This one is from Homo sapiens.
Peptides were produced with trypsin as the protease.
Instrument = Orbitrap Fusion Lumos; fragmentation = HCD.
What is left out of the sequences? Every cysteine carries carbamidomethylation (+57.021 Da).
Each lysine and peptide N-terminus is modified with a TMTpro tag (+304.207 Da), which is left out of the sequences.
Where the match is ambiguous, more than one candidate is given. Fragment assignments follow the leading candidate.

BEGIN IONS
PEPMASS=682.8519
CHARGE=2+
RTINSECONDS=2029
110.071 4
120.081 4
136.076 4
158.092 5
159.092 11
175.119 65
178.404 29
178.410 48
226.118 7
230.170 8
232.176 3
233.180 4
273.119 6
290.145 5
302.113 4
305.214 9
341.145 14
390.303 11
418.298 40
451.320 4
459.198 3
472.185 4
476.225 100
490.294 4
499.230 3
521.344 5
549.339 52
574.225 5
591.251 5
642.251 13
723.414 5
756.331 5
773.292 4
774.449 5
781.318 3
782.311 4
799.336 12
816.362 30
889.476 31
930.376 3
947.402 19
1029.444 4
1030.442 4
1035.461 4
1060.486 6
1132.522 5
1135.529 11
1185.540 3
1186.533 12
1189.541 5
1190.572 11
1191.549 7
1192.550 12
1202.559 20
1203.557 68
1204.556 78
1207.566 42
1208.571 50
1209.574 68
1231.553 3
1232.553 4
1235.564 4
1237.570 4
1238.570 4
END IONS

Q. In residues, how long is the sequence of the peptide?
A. Its length is 8 residues.

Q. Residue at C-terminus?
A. R, arginine.

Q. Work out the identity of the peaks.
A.
- y1 +R, 175.119
- y2 +D, 290.145
- y3 +W, 476.225
- y4 +D, 591.251
- y6 +PQ, 816.362
- y7 +M, 947.402
- b1 +L, 418.298
- b2 +M, 549.339
- b4 +PQ, 774.449
- b5 +D, 889.476
- b7 +WD, 1190.572
- y1-NH3, 158.092
- y2-NH3, 273.119
- y3-NH3, 459.198
- y4-NH3, 574.225
- y6-NH3, 799.336
- y7-NH3, 930.376
- a1, 390.303
- a2, 521.344
- internal PQ, 226.118
- internal DW, 302.113
- internal PQD, 341.145
- internal MPQD, 472.185
- internal PQDWD, 642.251
- W immonium, 159.092
- cleaved tag, 305.214

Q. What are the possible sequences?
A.
1. LMPQDWDR	confident

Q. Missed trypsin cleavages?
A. No missed sites.

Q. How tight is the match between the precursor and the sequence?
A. The m/z should be 682.8512 in theory, so the error is +1.0 ppm.

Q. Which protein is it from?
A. Parafibromin (CDC73, Q6P1J9), residues 434 to 441.

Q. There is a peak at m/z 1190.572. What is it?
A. m/z 1190.572: b7, the first 7 residues (LMPQDWD), charge 1+.